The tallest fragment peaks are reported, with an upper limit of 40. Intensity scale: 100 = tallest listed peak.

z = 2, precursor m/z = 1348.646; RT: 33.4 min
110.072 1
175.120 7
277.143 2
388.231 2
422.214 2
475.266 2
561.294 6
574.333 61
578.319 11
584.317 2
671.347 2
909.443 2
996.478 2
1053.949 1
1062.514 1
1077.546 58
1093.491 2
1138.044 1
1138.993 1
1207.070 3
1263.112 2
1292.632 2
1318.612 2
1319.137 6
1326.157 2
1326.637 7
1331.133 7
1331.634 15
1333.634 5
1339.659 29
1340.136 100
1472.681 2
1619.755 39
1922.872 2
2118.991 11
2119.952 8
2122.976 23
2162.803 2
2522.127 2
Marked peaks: 1340.136 -> precursor-17^2+ | 574.333 -> y6 | 1077.546 -> b10 | 1619.755 -> y15 | 1339.659 -> precursor-18^2+ | 2122.976 -> b19 | 2118.991 -> y20 | 578.319 -> b5 | 175.120 -> y1 | 561.294 -> b5-17 | 1922.872 -> y18 | 1093.491 -> y11-17 | 909.443 -> y9 | 1263.112 -> y23^2+ | 1472.681 -> y14 | 388.231 -> y4 | 996.478 -> y10 | 671.347 -> y7-18 | 475.266 -> y5 | 422.214 -> b4 | 1138.044 -> y21^2+ | 110.072 -> Imm-H
Putative peptide: NGLHRPVSTDFAQYNSYGDVSGGVR 99%
Formula: C116H174N36O39
Backbone bonds with an ion: 12 of 24
Species: Homo sapiens
Order not fixed by the main ion series: N1-G2, L3-H4, P6-V7, S8-D10, A12-N15, Y17-D19, G22-V24

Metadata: Sample origin: Homo sapiens. Digest: trypsin. Which fragmentation method? HCD.